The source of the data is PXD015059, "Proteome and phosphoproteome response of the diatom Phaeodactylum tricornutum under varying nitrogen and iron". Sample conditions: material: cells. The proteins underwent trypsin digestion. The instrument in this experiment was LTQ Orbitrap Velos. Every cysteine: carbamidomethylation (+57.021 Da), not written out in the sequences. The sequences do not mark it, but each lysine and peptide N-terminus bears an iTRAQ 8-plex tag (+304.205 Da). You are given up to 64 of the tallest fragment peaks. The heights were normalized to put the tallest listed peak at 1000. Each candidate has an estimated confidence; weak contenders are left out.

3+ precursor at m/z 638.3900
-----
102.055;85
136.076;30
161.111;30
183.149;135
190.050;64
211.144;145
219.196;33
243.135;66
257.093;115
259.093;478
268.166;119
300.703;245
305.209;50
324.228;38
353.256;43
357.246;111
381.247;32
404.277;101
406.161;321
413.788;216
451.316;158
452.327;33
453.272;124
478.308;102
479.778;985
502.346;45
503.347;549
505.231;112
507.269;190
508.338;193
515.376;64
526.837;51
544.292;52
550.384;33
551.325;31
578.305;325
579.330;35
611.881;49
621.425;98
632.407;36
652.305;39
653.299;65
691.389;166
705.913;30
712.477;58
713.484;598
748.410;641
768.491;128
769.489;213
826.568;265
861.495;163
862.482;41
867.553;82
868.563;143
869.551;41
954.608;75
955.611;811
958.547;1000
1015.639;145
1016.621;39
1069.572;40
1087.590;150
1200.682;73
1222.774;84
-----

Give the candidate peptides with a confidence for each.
{"VVPILEPLGIAFQGR": 0.99}

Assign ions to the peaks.
mz,ion
958.55,y9
479.78,y9^2+
955.61,b6
748.41,y7
713.48,b4
503.35,b2
578.31,y5
826.57,b5
507.27,y4
691.39,y6
861.50,y8
1087.59,y10
211.14,internal PI
183.15,internal PI-CO
453.27,internal PILE
268.17,internal PLG
404.28,b1
102.06,E immonium
1222.77,b9
1200.68,y11
243.14,internal LE
544.29,y10^2+
1069.57,y10-H2O
324.23,internal PIL
381.25,internal PLGI
705.91,y13^2+

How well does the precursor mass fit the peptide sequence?
m/z calculated: 638.3890. Resulting error: +1.5 ppm.

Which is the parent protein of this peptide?
Uncharacterized protein (PTTT1_LOCUS34370, A0A8J9X5Y7), residues 54 to 68.